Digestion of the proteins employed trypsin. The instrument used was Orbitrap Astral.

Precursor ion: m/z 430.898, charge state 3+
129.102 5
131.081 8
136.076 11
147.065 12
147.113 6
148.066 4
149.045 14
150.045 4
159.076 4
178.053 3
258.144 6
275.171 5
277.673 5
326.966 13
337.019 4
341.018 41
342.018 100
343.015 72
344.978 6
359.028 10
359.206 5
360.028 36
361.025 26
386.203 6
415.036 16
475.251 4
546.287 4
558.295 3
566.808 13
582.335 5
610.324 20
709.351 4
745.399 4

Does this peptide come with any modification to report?
None to report.

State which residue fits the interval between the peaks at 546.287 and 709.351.
Difference 163.064, in line with tyrosine (Y) (residue mass 163.063).

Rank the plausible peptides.
ASGRPLYAAEQK, 99%

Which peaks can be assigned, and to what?
147.113 y1; 275.171 y2; 475.251 y4; 546.287 y5; 709.351 y6; 566.808 y10²⁺; 610.324 y11²⁺; 159.076 b2; 582.335 b6; 745.399 b7; 129.102 y1-H2O; 258.144 y2-NH3; 386.203 y3-H2O; 558.295 y10-NH3²⁺; 131.081 a2; 136.076 immonium Y

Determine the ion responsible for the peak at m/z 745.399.
Ion b7 is the peak at m/z 745.399: the first 7 residues (ASGRPLY), charge 1+.

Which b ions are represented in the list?
b2, b6 and b7.